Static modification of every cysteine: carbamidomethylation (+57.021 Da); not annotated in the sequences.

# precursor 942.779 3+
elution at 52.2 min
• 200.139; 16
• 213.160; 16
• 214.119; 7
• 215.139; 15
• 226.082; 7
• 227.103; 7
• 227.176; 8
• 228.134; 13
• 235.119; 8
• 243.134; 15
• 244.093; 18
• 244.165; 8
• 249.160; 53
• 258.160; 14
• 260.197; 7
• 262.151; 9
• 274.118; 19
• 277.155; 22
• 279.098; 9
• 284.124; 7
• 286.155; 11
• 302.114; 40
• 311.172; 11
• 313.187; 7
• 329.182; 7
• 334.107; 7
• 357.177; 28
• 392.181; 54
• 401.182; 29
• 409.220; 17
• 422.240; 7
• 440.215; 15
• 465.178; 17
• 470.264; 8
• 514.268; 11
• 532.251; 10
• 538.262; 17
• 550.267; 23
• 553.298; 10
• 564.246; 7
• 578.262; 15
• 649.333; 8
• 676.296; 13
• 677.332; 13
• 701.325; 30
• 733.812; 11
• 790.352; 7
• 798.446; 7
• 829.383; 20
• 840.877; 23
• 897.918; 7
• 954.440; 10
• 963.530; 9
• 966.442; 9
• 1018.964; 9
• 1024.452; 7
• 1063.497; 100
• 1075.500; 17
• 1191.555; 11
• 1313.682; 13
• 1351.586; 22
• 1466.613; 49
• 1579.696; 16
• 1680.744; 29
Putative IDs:
- LYDWVLENITIDCQPHQYEFSR 0.99
Mods: only the fixed ones
Source protein: Glutamine--tRNA ligase (glnS, B6EHL7)
Protein positions: 240-261
Protein's organism: Aliivibrio salmonicida
Observed mass: 2825.315 Da
Order taken from the database: L1-Y2, N8-I9, S21-R22
What each peak is: y8 = 1063.497 | b3 = 392.181 | a2 = 249.160 | y11 = 1466.613 | int DW = 302.114 | y5 = 701.325 | int DWV = 401.182 | y13 = 1680.744 | int LEN = 357.177 | y13^2 = 840.877 | a4 = 550.267 | b2 = 277.155 | y10 = 1351.586 | y6 = 829.383 | int DW-CO = 274.118 | int EN = 244.093 | y3 = 409.220 | y17^2 = 1075.500 | int YDW = 465.178 | y4 = 538.262 | y12 = 1579.696 | int NI-CO = 200.139 | int VL = 213.160 | int IT = 215.139 | int LE = 243.134 | b4 = 578.262 | int WV-CO = 258.160 | b5 = 677.332 | int NI = 228.134 | y10^2 = 676.296 | int WV = 286.155 | y9 = 1191.555 | int NIT-H2O = 311.172 | y11^2 = 733.812 | int DWVL = 514.268 | y8^2 = 532.251 | y15^2 = 954.440 | int YD = 279.098 | y2 = 262.151 | y7 = 966.442 | y16^2 = 1018.964 | int PH = 235.119 | int LENI = 470.264 | a5 = 649.333 | int NIT = 329.182 | int YDWV = 564.246 | int EN-H2O = 226.082 | y12^2 = 790.352

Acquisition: Material from Aliivibrio salmonicida LFI1238 was analysed. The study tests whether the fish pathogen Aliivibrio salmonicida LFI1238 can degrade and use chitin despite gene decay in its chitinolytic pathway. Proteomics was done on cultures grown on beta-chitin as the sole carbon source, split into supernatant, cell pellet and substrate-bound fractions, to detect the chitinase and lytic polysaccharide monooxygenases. Experimental condition: strain: LFI1238; medium: minimal medium with 1% beta-chitin as sole carbon source; time: mid-exponential phase. The digestion used trypsin. The peptide ions were fragmented by HCD; the mass spectrometer was Q Exactive.